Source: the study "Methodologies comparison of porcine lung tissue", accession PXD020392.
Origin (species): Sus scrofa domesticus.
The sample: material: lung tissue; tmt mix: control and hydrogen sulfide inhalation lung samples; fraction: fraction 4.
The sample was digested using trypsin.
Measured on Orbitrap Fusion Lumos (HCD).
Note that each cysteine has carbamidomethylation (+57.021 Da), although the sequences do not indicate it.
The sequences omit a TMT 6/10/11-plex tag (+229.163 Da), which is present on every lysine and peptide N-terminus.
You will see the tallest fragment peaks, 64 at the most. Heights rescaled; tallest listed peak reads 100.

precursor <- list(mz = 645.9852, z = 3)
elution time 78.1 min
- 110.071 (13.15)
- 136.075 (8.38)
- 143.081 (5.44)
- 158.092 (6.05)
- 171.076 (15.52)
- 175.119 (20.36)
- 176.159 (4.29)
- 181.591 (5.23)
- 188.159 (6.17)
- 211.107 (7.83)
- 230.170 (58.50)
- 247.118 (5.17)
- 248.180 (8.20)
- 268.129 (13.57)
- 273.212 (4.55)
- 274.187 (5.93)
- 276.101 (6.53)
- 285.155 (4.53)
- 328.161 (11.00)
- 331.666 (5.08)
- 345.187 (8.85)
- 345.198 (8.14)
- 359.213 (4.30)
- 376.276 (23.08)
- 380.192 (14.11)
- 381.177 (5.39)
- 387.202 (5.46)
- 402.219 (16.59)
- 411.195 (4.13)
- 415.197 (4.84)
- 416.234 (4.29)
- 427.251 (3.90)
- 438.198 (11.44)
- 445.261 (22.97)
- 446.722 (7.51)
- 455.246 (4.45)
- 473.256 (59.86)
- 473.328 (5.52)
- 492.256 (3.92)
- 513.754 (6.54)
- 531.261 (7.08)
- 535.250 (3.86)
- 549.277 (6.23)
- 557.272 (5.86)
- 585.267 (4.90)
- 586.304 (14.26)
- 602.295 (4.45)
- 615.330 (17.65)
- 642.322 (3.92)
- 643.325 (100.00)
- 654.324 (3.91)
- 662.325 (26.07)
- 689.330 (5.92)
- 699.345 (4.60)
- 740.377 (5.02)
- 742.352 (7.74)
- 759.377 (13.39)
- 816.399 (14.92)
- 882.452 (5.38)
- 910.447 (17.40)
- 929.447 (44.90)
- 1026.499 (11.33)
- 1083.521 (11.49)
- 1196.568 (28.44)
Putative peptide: DGAP[Oxidation]GPP[Oxidation]GPP[Oxidation]GPP[Oxidation]GFP[Oxidation]GR
Probability correct: 75%
Observed mass: 1934.934 Da
Fragment annotation:
- 110.071 (13.15) ?
- 136.075 (8.38) ?
- 143.081 (5.44) internal-P[Oxidation]G-CO
- 158.092 (6.05) y1-NH3
- 171.076 (15.52) internal-P[Oxidation]G
- 175.119 (20.36) y1
- 176.159 (4.29) ?
- 181.591 (5.23) ?
- 188.159 (6.17) ?
- 211.107 (7.83) internal-PP[Oxidation]
- 230.170 (58.50) tag ion
- 247.118 (5.17) ?
- 248.180 (8.20) ?
- 268.129 (13.57) internal-P[Oxidation]GP
- 273.212 (4.55) ?
- 274.187 (5.93) ?
- 276.101 (6.53) ?
- 285.155 (4.53) ?
- 328.161 (11.00) y3-NH3
- 331.666 (5.08) y6²⁺
- 345.187 (8.85) y3
- 345.198 (8.14) b1
- 359.213 (4.30) ?
- 376.276 (23.08) ?
- 380.192 (14.11) y7²⁺
- 381.177 (5.39) internal-P[Oxidation]GPP[Oxidation]
- 387.202 (5.46) ?
- 402.219 (16.59) b2
- 411.195 (4.13) ?
- 415.197 (4.84) internal-PP[Oxidation]GF
- 416.234 (4.29) ?
- 427.251 (3.90) ?
- 438.198 (11.44) internal-P[Oxidation]GPP[Oxidation]G
- 445.261 (22.97) a3
- 446.722 (7.51) ?
- 455.246 (4.45) b3-H2O
- 473.256 (59.86) b3
- 473.328 (5.52) ?
- 492.256 (3.92) y4
- 513.754 (6.54) y10²⁺
- 531.261 (7.08) ?
- 535.250 (3.86) internal-P[Oxidation]GPP[Oxidation]GP
- 549.277 (6.23) y5
- 557.272 (5.86) ?
- 585.267 (4.90) internal-P[Oxidation]GPP[Oxidation]GF
- 586.304 (14.26) b4
- 602.295 (4.45) ?
- 615.330 (17.65) a5
- 642.322 (3.92) ?
- 643.325 (100.00) b5
- 654.324 (3.91) ?
- 662.325 (26.07) y6
- 689.330 (5.92) ?
- 699.345 (4.60) ?
- 740.377 (5.02) b6
- 742.352 (7.74) y7-NH3
- 759.377 (13.39) y7
- 816.399 (14.92) y8
- 882.452 (5.38) a8
- 910.447 (17.40) b8
- 929.447 (44.90) y9
- 1026.499 (11.33) y10
- 1083.521 (11.49) y11
- 1196.568 (28.44) y12